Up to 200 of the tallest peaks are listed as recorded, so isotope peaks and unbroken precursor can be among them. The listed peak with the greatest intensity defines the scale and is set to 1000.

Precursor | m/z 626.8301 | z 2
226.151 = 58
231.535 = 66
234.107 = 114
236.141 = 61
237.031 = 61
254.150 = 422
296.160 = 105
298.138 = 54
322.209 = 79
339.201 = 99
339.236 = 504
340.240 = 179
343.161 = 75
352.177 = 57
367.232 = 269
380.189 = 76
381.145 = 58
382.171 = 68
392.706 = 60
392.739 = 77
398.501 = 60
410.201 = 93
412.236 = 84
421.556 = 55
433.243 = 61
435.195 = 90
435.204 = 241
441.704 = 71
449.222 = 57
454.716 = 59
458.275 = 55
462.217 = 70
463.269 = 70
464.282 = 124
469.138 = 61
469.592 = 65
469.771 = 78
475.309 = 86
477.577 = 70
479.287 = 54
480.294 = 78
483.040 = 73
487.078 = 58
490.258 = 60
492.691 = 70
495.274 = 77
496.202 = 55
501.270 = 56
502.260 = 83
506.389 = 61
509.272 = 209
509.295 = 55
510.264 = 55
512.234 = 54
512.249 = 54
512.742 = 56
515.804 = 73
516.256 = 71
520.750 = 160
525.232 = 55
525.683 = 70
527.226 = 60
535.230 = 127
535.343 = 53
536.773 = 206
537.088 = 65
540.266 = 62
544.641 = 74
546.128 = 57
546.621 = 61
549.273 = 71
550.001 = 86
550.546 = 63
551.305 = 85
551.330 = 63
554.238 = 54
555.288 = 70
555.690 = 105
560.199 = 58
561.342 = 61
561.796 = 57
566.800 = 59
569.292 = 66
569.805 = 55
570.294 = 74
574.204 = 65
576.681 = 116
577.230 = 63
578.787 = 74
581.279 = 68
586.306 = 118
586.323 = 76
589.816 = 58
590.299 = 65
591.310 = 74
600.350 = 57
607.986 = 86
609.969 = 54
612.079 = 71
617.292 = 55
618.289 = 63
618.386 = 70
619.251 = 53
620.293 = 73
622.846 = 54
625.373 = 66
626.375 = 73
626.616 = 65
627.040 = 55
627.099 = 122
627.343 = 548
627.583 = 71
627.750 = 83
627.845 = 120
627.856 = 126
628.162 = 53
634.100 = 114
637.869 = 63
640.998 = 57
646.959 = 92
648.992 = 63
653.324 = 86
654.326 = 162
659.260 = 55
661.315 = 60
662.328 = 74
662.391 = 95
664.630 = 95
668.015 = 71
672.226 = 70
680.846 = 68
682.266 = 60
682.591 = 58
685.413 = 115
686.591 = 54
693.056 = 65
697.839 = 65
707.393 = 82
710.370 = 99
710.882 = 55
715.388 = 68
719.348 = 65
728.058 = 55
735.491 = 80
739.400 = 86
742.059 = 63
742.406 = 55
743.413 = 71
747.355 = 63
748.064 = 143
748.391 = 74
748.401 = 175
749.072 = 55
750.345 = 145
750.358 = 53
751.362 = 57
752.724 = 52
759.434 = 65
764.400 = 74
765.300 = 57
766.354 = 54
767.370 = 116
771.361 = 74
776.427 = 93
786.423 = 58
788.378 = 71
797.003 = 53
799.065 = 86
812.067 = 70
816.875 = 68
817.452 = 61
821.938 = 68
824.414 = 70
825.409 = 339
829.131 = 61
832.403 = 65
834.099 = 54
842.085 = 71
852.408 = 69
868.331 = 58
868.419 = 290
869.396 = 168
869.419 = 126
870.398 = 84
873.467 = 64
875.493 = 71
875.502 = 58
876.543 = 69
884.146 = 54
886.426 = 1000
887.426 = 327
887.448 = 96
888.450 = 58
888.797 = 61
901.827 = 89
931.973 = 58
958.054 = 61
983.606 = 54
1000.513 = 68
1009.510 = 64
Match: GPVLPPTNVGSNT
Assignment confidence: 99%
Formula: C54H89N15O19
Intensity explained: 25%
Bonds covered: 8 of 12
Observed mass: 1251.646 Da
Fragment annotation: 886.426 [y9], 339.236 [a4], 254.150 [b3], 887.426 [y9+i], 868.419 [y9-H2O], 367.232 [b4], 509.272 [internal PPTNV], 340.240 [a4+i], 869.396 [y9-NH3], 869.419 [y9-H2O+i], 464.282 [b5], 234.107 [y2], 296.160 [internal PPT], 662.391 [b7], 410.201 [internal PPTN], 776.427 [b8], 870.398 [y9-NH3+i], 771.361 [y8-H2O], 875.493 [b9], 236.141 [b3-H2O], 561.342 [b6], 226.151 [a3]

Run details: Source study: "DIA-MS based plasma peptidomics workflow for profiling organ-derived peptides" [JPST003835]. Organism of origin: Mus musculus. Sample conditions: material: pancreas; extract: endogenous peptide extract. The samples were not digested with a protease. Which instrument? timsTOF HT.